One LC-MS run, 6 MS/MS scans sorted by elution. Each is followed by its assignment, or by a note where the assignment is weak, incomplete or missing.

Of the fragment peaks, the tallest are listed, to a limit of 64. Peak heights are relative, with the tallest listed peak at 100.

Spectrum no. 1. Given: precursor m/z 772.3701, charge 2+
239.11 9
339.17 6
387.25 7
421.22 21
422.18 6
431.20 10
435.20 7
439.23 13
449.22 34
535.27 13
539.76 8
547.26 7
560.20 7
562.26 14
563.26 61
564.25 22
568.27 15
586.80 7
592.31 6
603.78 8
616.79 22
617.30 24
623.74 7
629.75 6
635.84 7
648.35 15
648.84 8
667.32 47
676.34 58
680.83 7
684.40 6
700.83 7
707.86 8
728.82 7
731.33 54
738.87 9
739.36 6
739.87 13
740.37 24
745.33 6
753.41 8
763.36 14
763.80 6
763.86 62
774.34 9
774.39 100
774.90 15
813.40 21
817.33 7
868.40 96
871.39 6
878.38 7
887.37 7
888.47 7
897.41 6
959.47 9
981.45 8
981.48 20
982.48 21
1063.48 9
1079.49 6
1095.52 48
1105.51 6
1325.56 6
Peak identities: 439.23 [y3], 568.27 [y4], 731.33 [y5], 868.40 [y6], 981.48 [y7], 1095.52 [y8], 616.79 [y9²⁺], 667.32 [y10²⁺], 449.22 [b4], 563.26 [b5], 676.34 [b6], 813.40 [b7], 1105.51 [b9], 603.78 [b10²⁺], 421.22 [y3-H2O], 539.76 [y8-NH3²⁺], 431.20 [b4-H2O], 535.27 [a5], 648.35 [a6], 763.36 [parent-H2O²⁺], 763.86 [parent-NH3²⁺], 239.11 [internal TH], 982.48 [y7 M+1]
Proposed sequence: (-18.01)-EVTHNIHYETYR (likely, 65%)

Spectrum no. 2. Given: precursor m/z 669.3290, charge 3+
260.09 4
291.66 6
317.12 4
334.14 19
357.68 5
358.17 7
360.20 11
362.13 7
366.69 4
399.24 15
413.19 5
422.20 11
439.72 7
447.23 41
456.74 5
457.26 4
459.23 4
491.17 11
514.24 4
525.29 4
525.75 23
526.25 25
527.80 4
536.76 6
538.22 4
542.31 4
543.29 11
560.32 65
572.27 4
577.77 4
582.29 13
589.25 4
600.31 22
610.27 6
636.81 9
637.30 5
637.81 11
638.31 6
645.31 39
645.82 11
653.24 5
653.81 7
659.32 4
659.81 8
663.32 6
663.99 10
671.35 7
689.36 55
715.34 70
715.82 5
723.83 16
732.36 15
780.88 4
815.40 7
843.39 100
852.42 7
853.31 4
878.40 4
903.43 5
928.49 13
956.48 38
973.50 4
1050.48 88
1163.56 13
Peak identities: 360.20 [y4], 447.23 [y5], 560.32 [y6], 689.36 [y7], 852.42 [y8], 1050.48 [y10], 525.75 [y10²⁺], 1163.56 [y11], 582.29 [y11²⁺], 399.24 [b3], 543.29 [b5], 600.31 [b6], 715.34 [b7], 358.17 [b7²⁺], 843.39 [b8], 422.20 [b8²⁺], 956.48 [b9], 577.77 [b11²⁺], 659.32 [b12²⁺], 723.83 [b13²⁺], 542.31 [y6-H2O], 671.35 [y7-H2O], 459.23 [y9-H2O²⁺], 637.81 [y12-NH3²⁺], 525.29 [b5-H2O], 291.66 [b6-H2O²⁺], 413.19 [b8-H2O²⁺], 815.40 [a8], 928.49 [a9], 663.32 [parent-H2O³⁺], 260.09 [internal SGD], 362.13 [internal DT(-18.01)Y], 526.25 [y10²⁺ M+1]
Proposed sequence: RIEGSGDQIDT(-18.01)YELSGGAR (possible, 55%) or RIEGSGDQID(-18.01)TYELSGGAR (unlikely, 35%)

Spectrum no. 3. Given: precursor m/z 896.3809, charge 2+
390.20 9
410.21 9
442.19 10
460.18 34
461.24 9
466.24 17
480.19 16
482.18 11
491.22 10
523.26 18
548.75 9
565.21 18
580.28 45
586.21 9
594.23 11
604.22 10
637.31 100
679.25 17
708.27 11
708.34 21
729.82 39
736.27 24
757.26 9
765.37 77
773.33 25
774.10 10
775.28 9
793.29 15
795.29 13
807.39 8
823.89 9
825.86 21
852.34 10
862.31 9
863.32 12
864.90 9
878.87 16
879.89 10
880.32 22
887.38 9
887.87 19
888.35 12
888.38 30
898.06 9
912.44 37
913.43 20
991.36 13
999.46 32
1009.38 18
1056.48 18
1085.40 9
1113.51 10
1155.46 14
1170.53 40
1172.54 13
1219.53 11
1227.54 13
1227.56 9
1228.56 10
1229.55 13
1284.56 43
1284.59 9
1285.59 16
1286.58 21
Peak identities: 466.24 [y4], 523.26 [y5], 580.28 [y6], 708.27 [b9-H2O], 887.38 [parent-H2O²⁺], 887.87 [parent-NH3²⁺]
Proposed sequence: (+27.99)-SSGSGGGAHC(+71.04)GPGTGGFGSR (unlikely, 30%)

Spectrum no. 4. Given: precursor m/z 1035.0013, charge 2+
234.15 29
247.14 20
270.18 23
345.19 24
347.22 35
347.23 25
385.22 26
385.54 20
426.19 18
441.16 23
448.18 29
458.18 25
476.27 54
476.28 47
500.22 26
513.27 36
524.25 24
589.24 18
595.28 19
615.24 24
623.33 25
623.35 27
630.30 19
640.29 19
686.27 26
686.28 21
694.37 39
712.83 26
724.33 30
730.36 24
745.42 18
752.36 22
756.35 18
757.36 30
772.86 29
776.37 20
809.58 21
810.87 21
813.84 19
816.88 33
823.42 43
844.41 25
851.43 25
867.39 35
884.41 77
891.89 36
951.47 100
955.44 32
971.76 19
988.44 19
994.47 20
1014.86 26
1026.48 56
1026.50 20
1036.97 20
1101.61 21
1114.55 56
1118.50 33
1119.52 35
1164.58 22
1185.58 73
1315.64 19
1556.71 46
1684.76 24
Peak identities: 347.23 [y3], 476.27 [y4], 623.33 [y5], 694.37 [y6], 823.42 [y7], 951.47 [y8], 1114.55 [y9], 1185.58 [y10], 1556.71 [y13], 1684.76 [y14], 270.18 [b3], 385.22 [b4], 513.27 [b5], 756.35 [b7], 884.41 [b8], 955.44 [b9], 1118.50 [b10], 712.83 [y12-NH3²⁺], 891.89 [y15-NH3²⁺], 867.39 [b8-NH3], 1026.48 [parent-NH3²⁺]
Proposed sequence: GIVDQS(+27.99)QQAYQEAFEISK (probable, 90%)
Theoretical neutral mass: 2067.9749 Da

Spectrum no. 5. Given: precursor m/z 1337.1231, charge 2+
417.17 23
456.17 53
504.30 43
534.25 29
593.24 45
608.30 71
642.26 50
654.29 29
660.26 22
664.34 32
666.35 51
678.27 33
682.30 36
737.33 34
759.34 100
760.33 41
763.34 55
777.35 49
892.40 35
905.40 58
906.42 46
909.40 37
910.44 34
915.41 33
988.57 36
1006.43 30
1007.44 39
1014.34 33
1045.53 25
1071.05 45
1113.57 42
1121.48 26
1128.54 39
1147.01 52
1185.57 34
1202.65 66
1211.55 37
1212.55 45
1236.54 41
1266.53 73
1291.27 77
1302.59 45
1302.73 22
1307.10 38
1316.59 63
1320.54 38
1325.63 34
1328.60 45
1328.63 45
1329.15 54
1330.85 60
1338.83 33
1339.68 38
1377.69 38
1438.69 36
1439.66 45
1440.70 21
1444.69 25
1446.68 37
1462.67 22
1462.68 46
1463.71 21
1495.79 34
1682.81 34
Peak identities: 737.33 [y7], 1211.55 [y11], 1439.66 [y13], 1185.57 [y22²⁺], 417.17 [b3], 678.27 [b6], 777.35 [b7], 905.40 [b8], 1121.48 [b10], 1462.67 [b13], 660.26 [b6-H2O], 759.34 [b7-H2O], 1444.69 [b13-H2O], 1328.60 [parent-NH3²⁺], 1212.55 [y11 M+1]
Proposed sequence: C(+71.04)ELSSSVQTDIN(+0.98)LPYLTM(+15.99)DSSGPK (unlikely, 35%)

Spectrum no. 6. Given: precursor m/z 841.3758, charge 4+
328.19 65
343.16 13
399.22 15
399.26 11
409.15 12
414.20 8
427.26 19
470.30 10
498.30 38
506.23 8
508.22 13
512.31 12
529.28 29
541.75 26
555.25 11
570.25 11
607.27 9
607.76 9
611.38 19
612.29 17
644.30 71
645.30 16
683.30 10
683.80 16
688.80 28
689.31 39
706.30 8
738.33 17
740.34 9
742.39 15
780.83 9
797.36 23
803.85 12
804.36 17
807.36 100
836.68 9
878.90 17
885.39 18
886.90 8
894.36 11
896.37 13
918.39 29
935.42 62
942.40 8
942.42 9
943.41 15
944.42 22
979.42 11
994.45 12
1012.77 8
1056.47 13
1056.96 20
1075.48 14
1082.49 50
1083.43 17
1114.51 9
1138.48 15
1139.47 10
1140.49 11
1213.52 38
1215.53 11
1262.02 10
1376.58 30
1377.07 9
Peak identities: 529.28 [y5], 644.30 [y6], 807.36 [y7], 935.42 [y8], 1082.49 [y9], 541.75 [y9²⁺], 1213.52 [y10], 607.27 [y10²⁺], 1376.58 [y11], 688.80 [y11²⁺], 738.33 [y12²⁺], 803.85 [y13²⁺], 885.39 [y14²⁺], 942.40 [y15²⁺], 1262.02 [y20²⁺], 979.42 [y24³⁺], 328.19 [b3], 427.26 [b4], 498.30 [b5], 611.38 [b6], 918.39 [y8-NH3], 399.26 [a4], 343.16 [internal IND], 399.22 [internal DIVA], 409.15 [internal NYM], 414.20 [internal AIND], 508.22 [internal NYMV], 689.31 [y11²⁺ M+1], 804.36 [y13²⁺ M+1]
Proposed sequence: VDIVAINDP(+15.99)FIDLNYMVYMFQYDSTHGK with a calcium ion in place of two protons (+37.947 Da) (unlocalised) (probable, 85%) or VDIVAINDPFIDLNYM(+15.99)VYMFQYDSTHGK + a calcium ion in place of two protons (+37.947 Da) (site open) (unlikely, 5%)

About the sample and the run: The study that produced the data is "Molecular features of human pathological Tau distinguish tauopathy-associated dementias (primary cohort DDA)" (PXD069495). Biological source: Homo sapiens. Proteins were digested with trypsin. Spectrometer: timsTOF Pro.